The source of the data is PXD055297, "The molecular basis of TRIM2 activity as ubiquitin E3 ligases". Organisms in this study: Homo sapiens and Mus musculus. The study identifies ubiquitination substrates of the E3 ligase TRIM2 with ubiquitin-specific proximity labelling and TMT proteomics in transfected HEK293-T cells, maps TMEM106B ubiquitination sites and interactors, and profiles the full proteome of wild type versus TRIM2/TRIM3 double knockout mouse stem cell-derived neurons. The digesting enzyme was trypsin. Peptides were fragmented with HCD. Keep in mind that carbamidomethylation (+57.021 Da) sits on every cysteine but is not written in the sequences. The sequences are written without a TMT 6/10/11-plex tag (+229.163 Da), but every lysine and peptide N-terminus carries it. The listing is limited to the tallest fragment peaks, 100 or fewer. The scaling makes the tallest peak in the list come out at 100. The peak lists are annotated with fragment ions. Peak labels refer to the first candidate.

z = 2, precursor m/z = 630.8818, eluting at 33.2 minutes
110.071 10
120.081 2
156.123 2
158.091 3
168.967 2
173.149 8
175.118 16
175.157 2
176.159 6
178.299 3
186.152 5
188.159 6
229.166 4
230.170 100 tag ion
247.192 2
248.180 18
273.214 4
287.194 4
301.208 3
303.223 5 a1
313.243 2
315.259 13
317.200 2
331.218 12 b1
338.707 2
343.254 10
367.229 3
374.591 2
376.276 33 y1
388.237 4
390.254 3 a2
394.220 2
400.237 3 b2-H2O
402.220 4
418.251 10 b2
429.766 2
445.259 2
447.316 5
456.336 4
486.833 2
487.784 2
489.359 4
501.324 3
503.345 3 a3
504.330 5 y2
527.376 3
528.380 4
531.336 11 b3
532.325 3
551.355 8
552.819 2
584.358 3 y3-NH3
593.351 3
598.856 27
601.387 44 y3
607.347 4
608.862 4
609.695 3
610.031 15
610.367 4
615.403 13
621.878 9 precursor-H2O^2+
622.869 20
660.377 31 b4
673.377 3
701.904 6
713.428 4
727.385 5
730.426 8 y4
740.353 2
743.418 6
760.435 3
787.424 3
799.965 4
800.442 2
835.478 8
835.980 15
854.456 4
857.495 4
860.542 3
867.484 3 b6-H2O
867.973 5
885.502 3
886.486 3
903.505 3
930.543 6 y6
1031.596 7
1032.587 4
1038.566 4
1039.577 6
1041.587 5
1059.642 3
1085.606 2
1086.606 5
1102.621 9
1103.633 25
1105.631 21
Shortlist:
- TSLEPQK | 99%
PTMs: only the fixed ones | Elemental formula: C50[13C]8H99N11[15N]2O17 | Calculated mass: 1259.7491 Da | Error: -0.0 ppm | Share of listed intensity explained: 39% | Organism: Mus musculus